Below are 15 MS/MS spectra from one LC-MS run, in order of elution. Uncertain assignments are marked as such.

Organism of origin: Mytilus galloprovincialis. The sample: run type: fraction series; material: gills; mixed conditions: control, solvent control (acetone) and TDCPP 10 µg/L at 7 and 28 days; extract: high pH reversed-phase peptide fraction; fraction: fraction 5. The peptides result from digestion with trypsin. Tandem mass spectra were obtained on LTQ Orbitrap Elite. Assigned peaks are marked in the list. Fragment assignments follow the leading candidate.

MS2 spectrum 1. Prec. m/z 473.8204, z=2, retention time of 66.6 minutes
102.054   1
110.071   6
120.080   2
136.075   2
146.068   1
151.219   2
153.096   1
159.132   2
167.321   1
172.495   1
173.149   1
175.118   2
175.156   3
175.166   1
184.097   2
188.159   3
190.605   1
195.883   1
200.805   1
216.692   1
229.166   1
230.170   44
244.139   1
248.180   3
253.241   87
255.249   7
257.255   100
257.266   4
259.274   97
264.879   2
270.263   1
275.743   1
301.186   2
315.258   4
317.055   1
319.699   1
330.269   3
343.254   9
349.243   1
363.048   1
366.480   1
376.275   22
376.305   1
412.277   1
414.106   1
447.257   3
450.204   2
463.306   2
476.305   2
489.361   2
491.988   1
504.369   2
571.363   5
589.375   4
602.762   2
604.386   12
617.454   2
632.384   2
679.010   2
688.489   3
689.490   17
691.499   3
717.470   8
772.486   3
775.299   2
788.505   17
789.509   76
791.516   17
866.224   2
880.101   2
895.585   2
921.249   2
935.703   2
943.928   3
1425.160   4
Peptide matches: unidentified

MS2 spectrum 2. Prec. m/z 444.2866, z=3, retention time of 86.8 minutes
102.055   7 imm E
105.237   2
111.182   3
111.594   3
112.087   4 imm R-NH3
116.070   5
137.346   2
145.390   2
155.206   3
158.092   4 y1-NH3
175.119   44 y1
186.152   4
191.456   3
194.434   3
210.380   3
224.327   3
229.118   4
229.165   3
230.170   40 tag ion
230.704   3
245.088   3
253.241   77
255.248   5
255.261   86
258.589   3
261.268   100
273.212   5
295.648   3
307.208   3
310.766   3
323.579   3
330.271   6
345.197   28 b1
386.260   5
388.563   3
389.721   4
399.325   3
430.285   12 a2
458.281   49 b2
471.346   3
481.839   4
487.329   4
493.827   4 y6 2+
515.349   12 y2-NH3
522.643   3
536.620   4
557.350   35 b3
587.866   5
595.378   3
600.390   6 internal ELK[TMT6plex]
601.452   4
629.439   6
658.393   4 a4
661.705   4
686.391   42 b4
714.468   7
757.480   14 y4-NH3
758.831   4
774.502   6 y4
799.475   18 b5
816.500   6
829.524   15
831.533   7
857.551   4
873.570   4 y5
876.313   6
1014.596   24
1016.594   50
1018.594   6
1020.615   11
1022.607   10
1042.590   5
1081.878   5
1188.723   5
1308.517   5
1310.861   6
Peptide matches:
#1 [TMT6plex]-DIVELK[TMT6plex]R | good
Mods: a TMT 6/10/11-plex tag on the N-terminus and a TMT 6/10/11-plex tag on K6; Theoretical neutral mass: 1329.8386 Da; Precursor mass error: -0.5 ppm; Backbone bonds with an ion: 6 of 6

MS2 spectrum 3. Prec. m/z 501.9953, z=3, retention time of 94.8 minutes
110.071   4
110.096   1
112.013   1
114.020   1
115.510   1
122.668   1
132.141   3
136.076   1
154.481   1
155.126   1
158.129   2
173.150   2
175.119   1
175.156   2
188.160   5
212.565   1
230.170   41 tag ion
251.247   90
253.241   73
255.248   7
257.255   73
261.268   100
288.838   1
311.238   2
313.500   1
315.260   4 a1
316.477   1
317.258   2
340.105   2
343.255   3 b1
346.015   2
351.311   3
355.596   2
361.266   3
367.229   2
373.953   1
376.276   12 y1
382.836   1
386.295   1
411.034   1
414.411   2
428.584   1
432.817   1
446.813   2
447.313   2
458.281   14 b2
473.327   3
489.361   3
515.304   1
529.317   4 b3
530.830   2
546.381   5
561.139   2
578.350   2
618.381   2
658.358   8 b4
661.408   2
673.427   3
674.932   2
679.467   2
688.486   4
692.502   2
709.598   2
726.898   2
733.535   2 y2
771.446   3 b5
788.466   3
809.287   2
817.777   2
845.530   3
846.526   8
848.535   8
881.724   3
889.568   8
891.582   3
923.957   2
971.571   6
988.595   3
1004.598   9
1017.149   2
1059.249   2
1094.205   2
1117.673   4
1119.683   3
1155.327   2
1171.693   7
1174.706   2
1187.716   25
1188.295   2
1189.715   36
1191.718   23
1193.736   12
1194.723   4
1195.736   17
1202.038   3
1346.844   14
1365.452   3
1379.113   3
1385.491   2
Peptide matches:
#1 [TMT6plex]-LDAELK[TMT6plex]K[TMT6plex] | fair

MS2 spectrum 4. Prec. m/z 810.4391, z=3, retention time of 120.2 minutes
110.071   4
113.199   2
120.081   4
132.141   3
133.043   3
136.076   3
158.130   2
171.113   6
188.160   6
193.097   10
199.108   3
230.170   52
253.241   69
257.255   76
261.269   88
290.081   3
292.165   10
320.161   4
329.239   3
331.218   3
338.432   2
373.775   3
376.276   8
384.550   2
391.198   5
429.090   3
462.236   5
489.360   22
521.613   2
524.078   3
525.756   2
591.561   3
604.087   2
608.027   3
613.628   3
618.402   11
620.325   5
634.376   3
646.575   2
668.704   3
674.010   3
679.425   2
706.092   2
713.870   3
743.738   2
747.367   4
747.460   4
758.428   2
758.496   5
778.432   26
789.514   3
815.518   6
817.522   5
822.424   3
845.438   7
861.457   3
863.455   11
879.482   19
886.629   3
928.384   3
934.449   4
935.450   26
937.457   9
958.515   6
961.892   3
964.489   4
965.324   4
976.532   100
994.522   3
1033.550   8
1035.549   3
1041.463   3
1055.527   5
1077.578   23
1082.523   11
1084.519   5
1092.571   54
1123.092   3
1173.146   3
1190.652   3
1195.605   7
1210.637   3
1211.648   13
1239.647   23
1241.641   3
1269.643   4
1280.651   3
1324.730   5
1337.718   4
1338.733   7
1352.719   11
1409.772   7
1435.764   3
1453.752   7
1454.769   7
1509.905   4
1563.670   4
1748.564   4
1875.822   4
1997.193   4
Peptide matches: unidentified

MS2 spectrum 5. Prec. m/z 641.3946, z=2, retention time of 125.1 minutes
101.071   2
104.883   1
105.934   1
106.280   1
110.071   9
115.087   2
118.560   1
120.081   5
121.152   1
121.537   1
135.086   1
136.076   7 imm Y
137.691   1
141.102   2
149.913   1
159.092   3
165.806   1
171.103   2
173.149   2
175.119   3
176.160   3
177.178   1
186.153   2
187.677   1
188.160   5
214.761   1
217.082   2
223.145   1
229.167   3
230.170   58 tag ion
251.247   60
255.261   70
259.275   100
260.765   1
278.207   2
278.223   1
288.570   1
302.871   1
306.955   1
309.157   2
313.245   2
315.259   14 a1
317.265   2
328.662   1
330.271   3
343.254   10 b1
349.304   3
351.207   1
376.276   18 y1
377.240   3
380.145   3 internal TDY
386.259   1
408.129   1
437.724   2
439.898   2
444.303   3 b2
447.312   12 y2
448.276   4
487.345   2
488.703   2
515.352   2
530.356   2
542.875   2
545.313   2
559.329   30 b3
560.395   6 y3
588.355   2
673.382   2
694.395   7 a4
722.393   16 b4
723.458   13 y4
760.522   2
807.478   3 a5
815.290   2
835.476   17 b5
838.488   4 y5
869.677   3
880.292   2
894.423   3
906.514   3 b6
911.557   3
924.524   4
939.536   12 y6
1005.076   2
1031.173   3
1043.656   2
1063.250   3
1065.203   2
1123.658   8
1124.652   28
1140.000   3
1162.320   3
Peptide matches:
#1 [TMT6plex]-LTDYIAK[TMT6plex] | good
Mods: a TMT 6/10/11-plex tag on the N-terminus and a TMT 6/10/11-plex tag on K7; Theoretical neutral mass: 1280.7746 Da; Precursor mass error: +0.0 ppm; Backbone bonds with an ion: 6 of 6

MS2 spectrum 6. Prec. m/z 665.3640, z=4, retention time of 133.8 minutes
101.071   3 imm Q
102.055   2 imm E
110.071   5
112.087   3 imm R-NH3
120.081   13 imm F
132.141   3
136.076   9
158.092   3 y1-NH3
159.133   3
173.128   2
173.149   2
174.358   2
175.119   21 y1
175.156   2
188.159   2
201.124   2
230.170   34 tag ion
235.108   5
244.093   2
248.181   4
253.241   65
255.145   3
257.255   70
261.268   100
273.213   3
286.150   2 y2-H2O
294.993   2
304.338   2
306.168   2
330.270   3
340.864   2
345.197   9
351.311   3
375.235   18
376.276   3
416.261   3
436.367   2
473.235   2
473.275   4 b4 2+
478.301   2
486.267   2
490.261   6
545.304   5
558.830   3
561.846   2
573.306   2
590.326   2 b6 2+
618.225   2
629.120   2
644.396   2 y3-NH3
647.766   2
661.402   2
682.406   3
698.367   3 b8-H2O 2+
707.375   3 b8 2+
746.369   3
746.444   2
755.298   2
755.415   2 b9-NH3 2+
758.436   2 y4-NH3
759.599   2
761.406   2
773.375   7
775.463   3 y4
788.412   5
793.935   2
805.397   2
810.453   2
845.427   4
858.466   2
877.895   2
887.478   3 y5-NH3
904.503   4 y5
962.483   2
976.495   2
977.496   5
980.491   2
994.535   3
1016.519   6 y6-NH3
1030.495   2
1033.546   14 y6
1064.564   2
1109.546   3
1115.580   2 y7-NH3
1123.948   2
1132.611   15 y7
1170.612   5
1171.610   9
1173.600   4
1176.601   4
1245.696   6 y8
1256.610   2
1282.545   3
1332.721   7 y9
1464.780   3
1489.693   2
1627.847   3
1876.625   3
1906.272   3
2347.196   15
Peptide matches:
#1 [TMT6plex]-K[TMT6plex]DQDSFFSLVEENK[TMT6plex]ER | firm
Mods: a TMT 6/10/11-plex tag on the N-terminus, a TMT 6/10/11-plex tag on K1 and a TMT 6/10/11-plex tag on K14; Theoretical neutral mass: 2657.4269 Da; Precursor mass error: -0.0 ppm; Backbone bonds with an ion: 9 of 15; Protein: Transporter (MGAL_10B083936, A0A8B6D558); Residues: 31-46; Protein's organism: Mytilus galloprovincialis

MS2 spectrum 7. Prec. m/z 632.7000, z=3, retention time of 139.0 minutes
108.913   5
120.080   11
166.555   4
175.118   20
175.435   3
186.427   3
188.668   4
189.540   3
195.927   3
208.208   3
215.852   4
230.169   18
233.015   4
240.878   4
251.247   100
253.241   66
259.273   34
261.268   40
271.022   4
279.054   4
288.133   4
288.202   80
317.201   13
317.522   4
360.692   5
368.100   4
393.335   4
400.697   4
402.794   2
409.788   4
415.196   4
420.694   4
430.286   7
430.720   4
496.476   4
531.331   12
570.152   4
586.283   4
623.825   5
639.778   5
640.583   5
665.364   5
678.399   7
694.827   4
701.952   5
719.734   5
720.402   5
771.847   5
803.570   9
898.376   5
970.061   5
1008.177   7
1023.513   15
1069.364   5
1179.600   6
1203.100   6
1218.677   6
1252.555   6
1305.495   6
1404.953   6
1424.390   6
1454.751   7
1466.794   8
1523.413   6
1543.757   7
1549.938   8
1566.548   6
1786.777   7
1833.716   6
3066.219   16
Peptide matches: unassigned

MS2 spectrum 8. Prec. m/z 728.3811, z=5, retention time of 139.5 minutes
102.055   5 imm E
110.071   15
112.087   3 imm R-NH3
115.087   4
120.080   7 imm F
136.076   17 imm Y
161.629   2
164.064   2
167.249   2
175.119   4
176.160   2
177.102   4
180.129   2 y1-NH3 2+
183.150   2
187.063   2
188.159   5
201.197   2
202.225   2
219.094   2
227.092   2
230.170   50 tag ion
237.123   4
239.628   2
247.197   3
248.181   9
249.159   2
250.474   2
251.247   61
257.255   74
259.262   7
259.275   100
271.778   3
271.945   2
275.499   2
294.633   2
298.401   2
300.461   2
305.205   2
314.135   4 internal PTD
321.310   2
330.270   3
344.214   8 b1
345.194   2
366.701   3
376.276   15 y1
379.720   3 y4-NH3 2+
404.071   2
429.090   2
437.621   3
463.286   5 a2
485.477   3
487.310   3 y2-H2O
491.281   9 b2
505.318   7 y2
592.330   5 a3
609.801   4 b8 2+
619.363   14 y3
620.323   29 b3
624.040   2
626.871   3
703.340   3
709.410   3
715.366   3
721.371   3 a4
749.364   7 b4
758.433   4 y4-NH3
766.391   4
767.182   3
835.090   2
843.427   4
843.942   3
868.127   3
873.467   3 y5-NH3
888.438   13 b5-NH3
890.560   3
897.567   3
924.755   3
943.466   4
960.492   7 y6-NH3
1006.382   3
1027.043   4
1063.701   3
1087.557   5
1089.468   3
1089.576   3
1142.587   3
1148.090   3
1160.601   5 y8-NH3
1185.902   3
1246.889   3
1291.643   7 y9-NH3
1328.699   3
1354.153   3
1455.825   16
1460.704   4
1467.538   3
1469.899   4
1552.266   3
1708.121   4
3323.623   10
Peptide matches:
#1 [TMT6plex]-NFEERPTDVDK[TMT6plex]YTYLMSLSDRNEK[TMT6plex] | good
Mods: a TMT 6/10/11-plex tag on the N-terminus, a TMT 6/10/11-plex tag on K11 and a TMT 6/10/11-plex tag on K24; Theoretical neutral mass: 3636.8702 Da; Precursor mass error: -0.3 ppm; Backbone bonds with an ion: 8 of 23; Protein: Malic enzyme (MGAL_10B040490, A0A8B6DP52); Residues: 101-124; Protein's organism: Mytilus galloprovincialis

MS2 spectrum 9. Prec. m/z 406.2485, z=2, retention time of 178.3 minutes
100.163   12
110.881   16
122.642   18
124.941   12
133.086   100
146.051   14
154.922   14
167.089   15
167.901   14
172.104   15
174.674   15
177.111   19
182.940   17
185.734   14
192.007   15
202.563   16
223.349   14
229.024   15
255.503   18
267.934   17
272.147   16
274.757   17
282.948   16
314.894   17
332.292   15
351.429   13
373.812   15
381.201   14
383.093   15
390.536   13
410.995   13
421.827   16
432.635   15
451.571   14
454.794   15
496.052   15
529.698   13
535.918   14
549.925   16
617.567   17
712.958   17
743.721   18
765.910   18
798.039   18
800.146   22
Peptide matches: none found

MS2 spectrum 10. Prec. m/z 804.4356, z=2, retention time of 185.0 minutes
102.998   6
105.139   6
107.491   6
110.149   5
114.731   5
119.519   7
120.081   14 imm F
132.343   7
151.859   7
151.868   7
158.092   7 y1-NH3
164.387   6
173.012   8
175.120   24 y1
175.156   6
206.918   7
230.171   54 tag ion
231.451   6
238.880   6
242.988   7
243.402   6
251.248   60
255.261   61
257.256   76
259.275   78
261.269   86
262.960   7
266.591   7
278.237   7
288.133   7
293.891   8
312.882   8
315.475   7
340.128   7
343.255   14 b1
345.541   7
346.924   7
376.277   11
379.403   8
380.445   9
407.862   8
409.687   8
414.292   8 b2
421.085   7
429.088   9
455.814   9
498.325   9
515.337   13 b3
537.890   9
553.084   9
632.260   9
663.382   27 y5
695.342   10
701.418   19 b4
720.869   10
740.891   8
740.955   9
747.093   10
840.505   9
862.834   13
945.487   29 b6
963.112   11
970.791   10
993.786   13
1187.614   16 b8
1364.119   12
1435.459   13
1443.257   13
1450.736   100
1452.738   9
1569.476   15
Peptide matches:
#1 [TMT6plex]-LATWEDIEVFR | good
Mods: a TMT 6/10/11-plex tag on the N-terminus; Theoretical neutral mass: 1606.8558 Da; Precursor mass error: +0.5 ppm; Backbone bonds with an ion: 7 of 10; Protein: Ubiquitin-like domain-containing protein (MGAL_10B066642, A0A8B6GIZ8); Residues: 233-243; Protein's organism: Mytilus galloprovincialis

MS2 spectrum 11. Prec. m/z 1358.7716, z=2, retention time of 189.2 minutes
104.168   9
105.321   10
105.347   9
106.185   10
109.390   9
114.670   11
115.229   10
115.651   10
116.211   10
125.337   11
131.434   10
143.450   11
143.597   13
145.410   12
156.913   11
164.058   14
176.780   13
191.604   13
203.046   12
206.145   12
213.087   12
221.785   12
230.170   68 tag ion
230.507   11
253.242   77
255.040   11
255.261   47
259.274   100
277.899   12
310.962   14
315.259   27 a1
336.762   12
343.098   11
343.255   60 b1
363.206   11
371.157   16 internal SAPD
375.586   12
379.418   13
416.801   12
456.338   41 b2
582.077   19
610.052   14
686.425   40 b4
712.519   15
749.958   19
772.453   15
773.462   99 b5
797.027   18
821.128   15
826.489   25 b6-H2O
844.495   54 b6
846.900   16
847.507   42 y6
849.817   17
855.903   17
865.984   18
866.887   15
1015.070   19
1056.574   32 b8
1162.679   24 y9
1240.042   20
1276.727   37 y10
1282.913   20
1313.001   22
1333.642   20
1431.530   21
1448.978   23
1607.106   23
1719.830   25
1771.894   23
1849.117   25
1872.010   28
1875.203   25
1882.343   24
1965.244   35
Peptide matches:
#1 [TMT6plex]-LITESAPDTGLLNTTIK[TMT6plex]GETAL | good
Mods: a TMT 6/10/11-plex tag on the N-terminus and a TMT 6/10/11-plex tag on K17; Theoretical neutral mass: 2715.5312 Da; Precursor mass error: -0.9 ppm; Backbone bonds with an ion: 9 of 21; Protein: Isochorismatase-like domain-containing protein (MGAL_10B061133, A0A8B6F7A2); Residues: 181-202; Protein's organism: Mytilus galloprovincialis

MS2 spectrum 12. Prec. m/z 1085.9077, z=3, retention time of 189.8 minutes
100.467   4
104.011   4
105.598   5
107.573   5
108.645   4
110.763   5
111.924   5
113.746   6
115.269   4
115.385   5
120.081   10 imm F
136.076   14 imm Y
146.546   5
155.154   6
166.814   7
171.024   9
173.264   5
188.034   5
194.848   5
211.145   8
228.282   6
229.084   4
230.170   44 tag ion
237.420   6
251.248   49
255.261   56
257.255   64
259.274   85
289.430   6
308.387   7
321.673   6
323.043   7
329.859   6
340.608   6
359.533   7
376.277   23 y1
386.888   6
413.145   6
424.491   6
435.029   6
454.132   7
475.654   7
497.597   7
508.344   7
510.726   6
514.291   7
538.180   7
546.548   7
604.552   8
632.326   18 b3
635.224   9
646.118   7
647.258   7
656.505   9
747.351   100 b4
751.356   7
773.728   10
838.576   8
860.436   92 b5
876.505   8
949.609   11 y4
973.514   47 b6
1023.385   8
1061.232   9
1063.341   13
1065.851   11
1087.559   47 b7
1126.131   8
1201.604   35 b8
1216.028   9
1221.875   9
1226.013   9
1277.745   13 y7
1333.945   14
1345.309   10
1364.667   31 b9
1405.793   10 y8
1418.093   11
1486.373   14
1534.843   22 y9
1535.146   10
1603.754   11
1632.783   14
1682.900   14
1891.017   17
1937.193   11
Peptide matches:
#1 [TMT6plex]-TWDDILNNYPLFEQQEATK[TMT6plex]DK[TMT6plex] | firm
Mods: a TMT 6/10/11-plex tag on the N-terminus, a TMT 6/10/11-plex tag on K19 and a TMT 6/10/11-plex tag on K21; Theoretical neutral mass: 3254.7068 Da; Precursor mass error: -1.7 ppm; Backbone bonds with an ion: 12 of 20; Protein: Glycine--tRNA ligase (MGAL_10B063688, A0A8B6D126); Residues: 716-736; Protein's organism: Mytilus galloprovincialis

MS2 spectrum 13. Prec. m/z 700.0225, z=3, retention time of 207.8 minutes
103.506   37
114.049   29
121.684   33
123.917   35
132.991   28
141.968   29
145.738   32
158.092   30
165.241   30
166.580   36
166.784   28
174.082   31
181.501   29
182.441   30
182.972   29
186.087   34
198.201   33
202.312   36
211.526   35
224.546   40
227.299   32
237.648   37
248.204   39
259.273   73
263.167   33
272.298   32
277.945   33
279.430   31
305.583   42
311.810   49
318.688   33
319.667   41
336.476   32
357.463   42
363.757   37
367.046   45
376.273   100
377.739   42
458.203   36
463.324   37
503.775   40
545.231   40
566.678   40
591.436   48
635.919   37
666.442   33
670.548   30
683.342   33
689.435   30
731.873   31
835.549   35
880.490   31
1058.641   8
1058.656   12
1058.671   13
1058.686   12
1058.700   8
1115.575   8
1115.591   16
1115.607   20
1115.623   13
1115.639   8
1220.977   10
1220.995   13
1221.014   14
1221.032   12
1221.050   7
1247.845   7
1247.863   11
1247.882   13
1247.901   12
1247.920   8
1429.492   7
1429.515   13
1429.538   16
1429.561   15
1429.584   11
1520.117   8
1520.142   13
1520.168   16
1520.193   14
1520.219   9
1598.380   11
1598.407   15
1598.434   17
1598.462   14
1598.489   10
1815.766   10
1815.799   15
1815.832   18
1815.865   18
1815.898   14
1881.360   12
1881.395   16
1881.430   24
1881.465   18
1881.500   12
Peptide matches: no peptide assigned

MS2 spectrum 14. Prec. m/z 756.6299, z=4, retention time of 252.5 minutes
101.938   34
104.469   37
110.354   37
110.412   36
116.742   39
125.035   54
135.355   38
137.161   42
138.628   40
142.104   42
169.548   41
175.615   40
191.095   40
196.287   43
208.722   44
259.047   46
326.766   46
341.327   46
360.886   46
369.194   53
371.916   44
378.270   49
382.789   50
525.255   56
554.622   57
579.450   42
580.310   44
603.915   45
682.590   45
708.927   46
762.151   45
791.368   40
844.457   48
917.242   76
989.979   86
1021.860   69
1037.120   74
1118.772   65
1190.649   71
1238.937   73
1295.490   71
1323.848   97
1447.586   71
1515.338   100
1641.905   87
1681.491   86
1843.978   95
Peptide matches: unidentified

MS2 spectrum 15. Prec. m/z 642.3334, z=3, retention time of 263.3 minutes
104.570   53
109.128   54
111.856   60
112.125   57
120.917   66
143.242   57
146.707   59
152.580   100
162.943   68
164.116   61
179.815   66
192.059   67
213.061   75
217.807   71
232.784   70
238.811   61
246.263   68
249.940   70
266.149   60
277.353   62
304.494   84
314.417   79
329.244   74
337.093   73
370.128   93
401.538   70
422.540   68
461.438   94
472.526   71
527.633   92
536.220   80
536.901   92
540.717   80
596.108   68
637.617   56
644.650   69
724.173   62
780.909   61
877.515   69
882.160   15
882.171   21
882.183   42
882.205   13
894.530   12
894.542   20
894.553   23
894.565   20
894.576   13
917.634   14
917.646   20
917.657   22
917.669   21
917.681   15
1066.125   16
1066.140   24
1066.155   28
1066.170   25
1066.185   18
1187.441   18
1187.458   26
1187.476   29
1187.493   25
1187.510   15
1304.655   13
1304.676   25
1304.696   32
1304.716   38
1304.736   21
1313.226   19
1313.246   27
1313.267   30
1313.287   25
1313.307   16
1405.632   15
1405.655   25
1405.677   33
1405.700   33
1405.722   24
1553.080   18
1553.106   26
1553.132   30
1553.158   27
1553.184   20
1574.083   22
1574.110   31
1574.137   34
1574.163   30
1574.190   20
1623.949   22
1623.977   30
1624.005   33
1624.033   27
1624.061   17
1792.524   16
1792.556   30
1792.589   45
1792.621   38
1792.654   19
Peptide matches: unassigned